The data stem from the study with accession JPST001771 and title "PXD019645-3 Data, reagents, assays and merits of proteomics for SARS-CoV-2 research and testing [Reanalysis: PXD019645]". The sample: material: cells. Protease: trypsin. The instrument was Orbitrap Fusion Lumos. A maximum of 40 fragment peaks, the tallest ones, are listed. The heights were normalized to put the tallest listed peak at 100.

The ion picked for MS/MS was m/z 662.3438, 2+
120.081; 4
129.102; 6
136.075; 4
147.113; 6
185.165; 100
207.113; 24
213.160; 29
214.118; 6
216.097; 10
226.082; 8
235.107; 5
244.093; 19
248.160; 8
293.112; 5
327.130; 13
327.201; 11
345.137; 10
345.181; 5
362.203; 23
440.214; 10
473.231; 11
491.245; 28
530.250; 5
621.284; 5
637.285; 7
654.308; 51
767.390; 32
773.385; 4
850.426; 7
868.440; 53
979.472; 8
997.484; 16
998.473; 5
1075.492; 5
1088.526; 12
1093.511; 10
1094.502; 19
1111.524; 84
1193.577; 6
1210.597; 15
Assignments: 147.113 = y1+ +K | 248.160 = y2+ +T | 362.203 = y3+ +N | 491.245 = y4+ +E | 654.308 = y5+ +Y | 767.390 = y6+ +L | 868.440 = y7+ +T | 997.484 = y8+ +E | 1111.524 = y9+ +N | 1210.597 = y10+ +V | 213.160 = b2+ +IV | 327.201 = b3+ +N | 129.102 = y1-H2O+ | 473.231 = y4-H2O+ | 637.285 = y5-NH3+ | 850.426 = y7-H2O+ | 979.472 = y8-H2O+ | 1093.511 = y9-H2O+ | 1094.502 = y9-NH3+ | 1193.577 = y10-NH3+ | 185.165 = a2+ | 214.118 = int. VN | 216.097 = int. NT | 226.082 = int. NE-H2O | 244.093 = int. NE | 293.112 = int. YE | 327.130 = int. NET-H2O | 345.137 = int. NET | 136.075 = imm. Y
Peptide call: IVNETLYENTK
Posterior probability: 0.99
Modified residues: none; Elemental formula: C58H94N14O21; Monoisotopic mass: 1322.6718 Da; Error: +0.9 ppm; Explained intensity: 88%